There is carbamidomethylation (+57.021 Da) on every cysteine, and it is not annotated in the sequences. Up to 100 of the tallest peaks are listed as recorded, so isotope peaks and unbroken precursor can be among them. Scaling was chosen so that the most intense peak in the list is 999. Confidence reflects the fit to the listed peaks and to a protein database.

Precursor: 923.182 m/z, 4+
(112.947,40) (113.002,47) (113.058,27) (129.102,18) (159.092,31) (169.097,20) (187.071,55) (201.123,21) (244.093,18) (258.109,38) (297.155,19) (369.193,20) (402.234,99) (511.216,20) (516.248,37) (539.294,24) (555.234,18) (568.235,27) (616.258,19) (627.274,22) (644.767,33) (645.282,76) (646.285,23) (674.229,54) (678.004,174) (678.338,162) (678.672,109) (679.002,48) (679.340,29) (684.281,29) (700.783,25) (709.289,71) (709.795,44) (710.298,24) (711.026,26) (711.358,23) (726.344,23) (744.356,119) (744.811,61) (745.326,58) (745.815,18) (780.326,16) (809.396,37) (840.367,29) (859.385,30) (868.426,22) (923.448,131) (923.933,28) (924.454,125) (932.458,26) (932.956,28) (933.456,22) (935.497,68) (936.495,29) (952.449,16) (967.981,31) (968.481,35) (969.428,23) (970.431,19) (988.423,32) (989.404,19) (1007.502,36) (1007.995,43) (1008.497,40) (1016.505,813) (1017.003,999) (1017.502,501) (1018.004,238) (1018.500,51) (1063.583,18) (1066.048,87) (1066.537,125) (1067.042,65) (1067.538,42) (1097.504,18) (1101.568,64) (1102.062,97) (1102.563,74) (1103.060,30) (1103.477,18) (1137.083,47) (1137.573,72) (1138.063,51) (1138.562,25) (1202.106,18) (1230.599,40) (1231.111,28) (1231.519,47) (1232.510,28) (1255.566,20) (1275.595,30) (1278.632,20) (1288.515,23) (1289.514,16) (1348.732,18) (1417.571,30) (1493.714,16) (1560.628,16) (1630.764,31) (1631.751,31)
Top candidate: VTWEEVDENEGEAAVPAQEEEGVEKPAEVHPTGK
Match confidence: 0.99
Theoretical neutral mass: 3688.7017 Da
Protein: DDRGK domain-containing protein 1 (Ddrgk1, D3ZAS9)
Species: Rattus norvegicus
Order taken from the database: V1-T2, W3-E4, N9-E10, G22-E24, P26-V29, P31-K34
Peaks accounted for: 129.102 is y1-H2O | 159.092 is immonium W | 169.097 is int. PA | 187.071 is int. EG | 201.123 is b2 | 244.093 is int. EN | 258.109 is int. QE | 297.155 is int. PAQ | 369.193 is b3-H2O | 402.234 is y4 | 516.248 is b4 | 539.294 is y5 | 627.274 is b5-H2O | 645.282 is b5 | 646.285 is b5 M+1 | 678.004 is y19^3 | 678.338 is y19^3 M+1 | 678.672 is y19^3 M+2 | 679.002 is y19^3 M+3 | 684.281 is int. PAQEEE | 711.026 is y20^3 | 711.358 is y20^3 M+1 | 726.344 is b6-H2O | 744.356 is b6 | 859.385 is b7 | 868.426 is y16^2 | 932.458 is y17^2 | 932.956 is y17^2 M+1 | 933.456 is y17^2 M+2 | 935.497 is y9 | 936.495 is y9 M+1 | 967.981 is y18^2 | 968.481 is y18^2 M+1 | 988.423 is b8 | 1007.502 is y19-H2O^2 | 1016.505 is y19^2 | 1017.003 is y19^2 M+1 | 1017.502 is y19^2 M+2 | 1018.004 is y19^2 M+3 | 1063.583 is y10 | 1066.048 is y20^2 | 1101.568 is y21^2 | 1102.062 is y21^2 M+1 | 1102.563 is y21^2 M+2 | 1103.060 is y21^2 M+3 | 1137.083 is y22^2 | 1231.519 is b10 | 1288.515 is b11 | 1289.514 is b11 M+1 | 1348.732 is y13 | 1417.571 is b12

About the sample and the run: The sample derives from Rattus norvegicus. Decellularized scaffolds trypsin-digested; peptides separated on EASY-nLC 1000 nano-UHPLC, NSI ionization, analysed label-free (4D) on Orbitrap Exploris 480. Experimental condition: material: decellularized polycaprolactone fiber reinforced biotube. The protease used was trypsin. Precursors were fragmented using HCD.